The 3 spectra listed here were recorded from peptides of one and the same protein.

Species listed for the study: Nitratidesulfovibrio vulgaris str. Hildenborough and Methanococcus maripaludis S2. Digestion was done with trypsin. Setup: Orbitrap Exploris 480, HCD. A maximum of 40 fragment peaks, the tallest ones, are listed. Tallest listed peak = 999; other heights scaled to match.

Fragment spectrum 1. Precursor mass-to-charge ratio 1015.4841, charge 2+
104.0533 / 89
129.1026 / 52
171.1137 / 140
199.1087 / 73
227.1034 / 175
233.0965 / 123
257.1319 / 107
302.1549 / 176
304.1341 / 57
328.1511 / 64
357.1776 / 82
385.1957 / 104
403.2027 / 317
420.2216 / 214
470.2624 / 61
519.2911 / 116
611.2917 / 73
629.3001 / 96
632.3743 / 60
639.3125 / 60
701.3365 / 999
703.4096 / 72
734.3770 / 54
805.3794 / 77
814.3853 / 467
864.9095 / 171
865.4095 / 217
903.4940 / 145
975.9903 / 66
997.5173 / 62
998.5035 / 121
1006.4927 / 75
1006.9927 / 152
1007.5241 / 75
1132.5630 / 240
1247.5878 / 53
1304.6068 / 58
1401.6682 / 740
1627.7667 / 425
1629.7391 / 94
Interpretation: VAMTPEPGDGGDAEALVGTSR, 99%
Peak assignments: {"immonium M": 104.0533, "b2": 171.1137, "internal-TP": 199.1087, "internal-PE": 227.1034, "internal-MT": 233.0965, "b3": 302.1549, "internal-AMT": 304.1341, "internal-TPE": 328.1511, "b4-H2O": 385.1957, "b4": 403.2027, "y4": 420.2216, "y5": 519.2911, "b6-H2O": 611.2917, "b6": 629.3001, "y6": 632.3743, "y15++": 701.3365, "y7": 703.4096, "y17-H2O++": 805.3794, "y17++": 814.3853, "y18++": 864.9095, "y18++ iso1": 865.4095, "y9": 903.4940, "y12": 1132.5630, "y13": 1247.5878, "y14": 1304.6068, "y15": 1401.6682, "y17": 1627.7667}

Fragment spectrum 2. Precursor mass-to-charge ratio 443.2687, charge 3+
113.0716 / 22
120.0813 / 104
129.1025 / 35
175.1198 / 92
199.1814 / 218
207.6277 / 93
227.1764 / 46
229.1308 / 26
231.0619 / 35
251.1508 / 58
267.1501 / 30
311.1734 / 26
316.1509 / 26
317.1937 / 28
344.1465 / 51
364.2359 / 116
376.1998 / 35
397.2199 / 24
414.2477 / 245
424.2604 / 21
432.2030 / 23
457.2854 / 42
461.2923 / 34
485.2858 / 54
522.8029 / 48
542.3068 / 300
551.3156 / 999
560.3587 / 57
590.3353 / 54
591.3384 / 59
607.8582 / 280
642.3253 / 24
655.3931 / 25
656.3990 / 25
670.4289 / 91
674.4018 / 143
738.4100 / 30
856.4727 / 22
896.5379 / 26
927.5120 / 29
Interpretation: LLGMSRPTLLAR, 99%
Peak assignments: {"y1": 175.1198, "a2": 199.1814, "b2": 227.1764, "y2-NH3": 229.1308, "internal-GMSR": 432.2030, "y8++": 457.2854, "b9++": 485.2858, "y9++": 522.8029, "y10-H2O++": 542.3068, "y10++": 551.3156, "y11++": 607.8582, "y6": 670.4289, "b8": 856.4727, "y8-NH3": 896.5379}

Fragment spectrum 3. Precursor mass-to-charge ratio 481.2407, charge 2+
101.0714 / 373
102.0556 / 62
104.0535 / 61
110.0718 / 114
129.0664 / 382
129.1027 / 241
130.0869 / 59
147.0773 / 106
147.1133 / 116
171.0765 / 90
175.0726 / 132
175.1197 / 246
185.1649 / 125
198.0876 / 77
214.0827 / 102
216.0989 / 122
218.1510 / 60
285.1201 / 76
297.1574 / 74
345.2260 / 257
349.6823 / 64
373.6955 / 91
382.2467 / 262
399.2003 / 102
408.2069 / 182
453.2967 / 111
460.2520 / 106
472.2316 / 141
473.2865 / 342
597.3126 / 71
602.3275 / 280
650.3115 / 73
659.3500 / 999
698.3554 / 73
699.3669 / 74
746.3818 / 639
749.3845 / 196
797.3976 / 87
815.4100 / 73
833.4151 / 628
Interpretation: GASSGEQGLR, 99%
Peak assignments: {"a2": 101.0714, "immonium E": 102.0556, "b2": 129.0664, "internal-SS-CO": 147.0773, "internal-SS": 175.0726, "y1": 175.1197, "b3-H2O": 198.0876, "b3": 216.0989, "b4-H2O": 285.1201, "y3": 345.2260, "y7++": 373.6955, "y8-H2O++": 408.2069, "p-H2O++": 472.2316, "y4": 473.2865, "y5": 602.3275, "y6": 659.3500, "y7": 746.3818, "y8-H2O": 815.4100, "y8": 833.4151}

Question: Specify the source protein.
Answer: DNA-binding transcriptional regulator NtrC (DVU_0110, Q72FV3, Nitratidesulfovibrio vulgaris).

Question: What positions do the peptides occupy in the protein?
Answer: GASSGEQGLR (30-39), VAMTPEPGDGGDAEALVGTSR (127-147), LLGMSRPTLLAR (452-463).

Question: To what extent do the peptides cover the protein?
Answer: Together they cover 43 out of 476 residues (9%).